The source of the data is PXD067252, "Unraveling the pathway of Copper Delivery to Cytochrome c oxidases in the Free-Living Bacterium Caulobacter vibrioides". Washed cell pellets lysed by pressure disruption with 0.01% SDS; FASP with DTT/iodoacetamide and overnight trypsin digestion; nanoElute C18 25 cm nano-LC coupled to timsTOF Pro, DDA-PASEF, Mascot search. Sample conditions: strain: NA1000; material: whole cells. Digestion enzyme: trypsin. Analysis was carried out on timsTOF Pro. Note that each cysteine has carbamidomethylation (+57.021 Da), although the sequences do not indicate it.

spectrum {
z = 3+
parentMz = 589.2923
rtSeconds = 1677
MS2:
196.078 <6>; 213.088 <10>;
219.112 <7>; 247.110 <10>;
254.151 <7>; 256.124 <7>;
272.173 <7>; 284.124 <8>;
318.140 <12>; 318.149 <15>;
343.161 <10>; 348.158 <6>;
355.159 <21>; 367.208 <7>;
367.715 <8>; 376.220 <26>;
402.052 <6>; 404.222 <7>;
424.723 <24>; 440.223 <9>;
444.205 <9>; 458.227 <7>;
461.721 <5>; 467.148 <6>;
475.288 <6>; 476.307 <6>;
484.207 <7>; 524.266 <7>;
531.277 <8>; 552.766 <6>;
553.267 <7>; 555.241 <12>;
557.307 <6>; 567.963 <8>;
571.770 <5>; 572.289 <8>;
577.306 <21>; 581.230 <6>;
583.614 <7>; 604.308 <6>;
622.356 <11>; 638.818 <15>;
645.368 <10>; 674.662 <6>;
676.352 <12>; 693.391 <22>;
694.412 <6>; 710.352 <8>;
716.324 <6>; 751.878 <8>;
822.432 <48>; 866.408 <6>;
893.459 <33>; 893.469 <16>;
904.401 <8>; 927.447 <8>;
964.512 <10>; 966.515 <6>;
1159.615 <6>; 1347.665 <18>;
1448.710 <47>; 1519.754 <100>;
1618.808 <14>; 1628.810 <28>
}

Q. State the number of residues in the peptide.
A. It contains 16 residues.

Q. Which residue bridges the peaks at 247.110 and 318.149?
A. For a gap of 71.039, the match is alanine (A), with residue mass 71.037.

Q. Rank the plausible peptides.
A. M[+15.9949]VATAAEIDDRPSAFR
P(correct): 0.99

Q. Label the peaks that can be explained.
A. 1519.75 [y14] | 1448.71 [y13] | 424.72 [y7++] | 577.31 [y5] | 1347.67 [y12] | 318.15 [b3] | 638.82 [y11++] | 1618.81 [y15] | 247.11 [b2] | 254.15 [b3-CH4SO] | 219.11 [a2] | 583.61 [parent-NH3+++] | 367.21 [y6++]